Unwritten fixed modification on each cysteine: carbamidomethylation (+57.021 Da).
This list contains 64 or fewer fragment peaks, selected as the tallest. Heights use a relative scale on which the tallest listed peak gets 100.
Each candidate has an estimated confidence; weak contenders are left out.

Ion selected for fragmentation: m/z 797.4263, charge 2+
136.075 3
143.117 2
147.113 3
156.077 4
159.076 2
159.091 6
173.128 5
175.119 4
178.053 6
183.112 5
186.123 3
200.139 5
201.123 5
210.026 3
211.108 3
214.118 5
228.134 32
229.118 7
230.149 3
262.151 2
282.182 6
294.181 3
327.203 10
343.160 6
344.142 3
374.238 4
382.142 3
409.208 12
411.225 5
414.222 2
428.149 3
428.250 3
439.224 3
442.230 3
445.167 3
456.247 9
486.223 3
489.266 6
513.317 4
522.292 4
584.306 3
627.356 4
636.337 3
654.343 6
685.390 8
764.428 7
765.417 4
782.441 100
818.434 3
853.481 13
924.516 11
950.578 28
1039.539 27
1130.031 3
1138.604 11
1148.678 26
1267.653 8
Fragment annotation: [(147.113, "y1"), (374.238, "y3"), (489.266, "y4"), (685.390, "y6"), (782.441, "y7"), (853.481, "y8"), (924.516, "y9"), (1039.539, "y10"), (1138.604, "y11"), (1267.653, "y12"), (228.134, "b2"), (327.203, "b3"), (456.247, "b4"), (764.428, "y7-H2O"), (765.417, "y7-NH3"), (211.108, "b2-NH3"), (439.224, "b4-NH3"), (200.139, "a2"), (428.250, "a4"), (186.123, "internal NV-CO"), (201.123, "internal VE-CO"), (214.118, "internal NV"), (229.118, "internal VE"), (294.181, "internal PPV"), (343.160, "internal NVE"), (409.208, "internal PPVD"), (442.230, "internal NVEV"), (522.292, "internal PPVDL"), (636.337, "internal PPVDLN")]
Proposed peptide: LNVEVDAAPPVDLNK
Assignment confidence: 99%
PTMs: none | Mass error: -1.8 ppm | Share of listed intensity explained: 68% | Bonds covered: 11 of 14 | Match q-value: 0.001 | Observed mass: 1592.838 Da | Residues whose order the peaks leave open: L1-N2, P10-V11, L13-N14

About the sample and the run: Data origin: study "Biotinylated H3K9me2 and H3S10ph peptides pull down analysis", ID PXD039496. This one is from Mus musculus. Experimental condition: strain: EGFP-SSC cell line; material: spermatogonial stem cell lysate; treatment: H3S10ph peptide bait; time: 48 h differentiation co-culture; extract: biotin-streptavidin peptide pull-down, on-bead digest. The digest was prepared with trypsin. Acquired on Orbitrap Fusion Lumos. Processing: isotope clusters collapsed and converted to charge 1; other peaks left as measured.